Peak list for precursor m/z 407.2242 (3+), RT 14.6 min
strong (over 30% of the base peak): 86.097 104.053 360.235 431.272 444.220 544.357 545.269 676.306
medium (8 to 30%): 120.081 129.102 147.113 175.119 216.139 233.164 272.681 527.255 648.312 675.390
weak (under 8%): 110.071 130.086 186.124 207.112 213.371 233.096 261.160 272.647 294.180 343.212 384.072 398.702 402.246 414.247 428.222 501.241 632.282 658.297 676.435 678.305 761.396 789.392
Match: RATDTMLAGKR (prob. 99%)
Mods: none
Calculated monoisotopic mass: 1218.6503 Da
Backbone bonds with an ion: 6 of 10
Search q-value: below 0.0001
Precursor neutral mass: 1218.651 Da
Residues whose order the peaks leave open: R1-D4, G9-K10
Annotation: {"86.097": "immonium L/I", "104.053": "immonium M", "175.119": "y1", "186.124": "internal GK", "216.139": "y4++", "233.096": "internal TM", "272.681": "y5++", "343.212": "y3-NH3", "360.235": "y3", "414.247": "y4-NH3", "431.272": "y4", "444.220": "b4", "527.255": "b5-H2O", "544.357": "y5", "545.269": "b5", "648.312": "a6", "658.297": "b6-H2O", "675.390": "y6", "676.306": "b6", "761.396": "a7", "789.392": "b7"}

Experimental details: The sample derives from Maribacter sp. MAR_2009_72. Sample conditions: strain: MAR_2009_72 (DSM 29384); material: cells; medium: HaHa_100V with 0.3 g/L casamino acids; treatment: galactose; dose: 2 g/L; time: harvest at OD600 0.25. Enzyme used for proteolysis: trypsin. The measurements used Q Exactive HF as the mass spectrometer and HCD for fragmentation.